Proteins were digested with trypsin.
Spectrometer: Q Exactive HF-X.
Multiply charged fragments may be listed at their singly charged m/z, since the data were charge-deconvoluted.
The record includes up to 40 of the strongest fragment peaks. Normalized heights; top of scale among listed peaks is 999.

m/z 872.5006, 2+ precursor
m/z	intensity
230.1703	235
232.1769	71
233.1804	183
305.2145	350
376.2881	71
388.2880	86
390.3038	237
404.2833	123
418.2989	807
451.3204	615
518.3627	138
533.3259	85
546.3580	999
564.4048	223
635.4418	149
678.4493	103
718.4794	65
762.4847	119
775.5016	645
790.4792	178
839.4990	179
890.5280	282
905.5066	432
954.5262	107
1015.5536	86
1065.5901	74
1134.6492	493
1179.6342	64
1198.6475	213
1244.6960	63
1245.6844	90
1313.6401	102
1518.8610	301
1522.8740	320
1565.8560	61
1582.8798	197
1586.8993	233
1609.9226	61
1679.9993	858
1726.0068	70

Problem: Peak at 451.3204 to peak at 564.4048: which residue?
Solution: The peaks are 113.0844 apart, matching leucine or isoleucine (L/I) with residue mass 113.0841.

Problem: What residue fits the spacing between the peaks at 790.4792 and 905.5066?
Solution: Between the peaks lies a gap of 115.0274, matching asparagine (N) with deamidation, for which the residue mass is 115.0269.

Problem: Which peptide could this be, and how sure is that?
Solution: [TMTpro]-LQPFN[Deamidated]GM[Oxidation]ALK[TMTpro]
ID confidence: 0.99

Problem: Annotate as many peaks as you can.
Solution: 451.32 (y1), 564.40 (y2), 635.44 (y3), 839.50 (y5), 954.53 (y6), 1198.65 (y8), 418.30 (b1), 546.36 (b2), 790.48 (b4), 905.51 (b5), 718.48 (y4-64), 775.50 (y5-64), 890.53 (y6-64), 1134.65 (y8-64), 390.30 (a1), 518.36 (a2), 762.48 (a4), 305.21 (tag ion)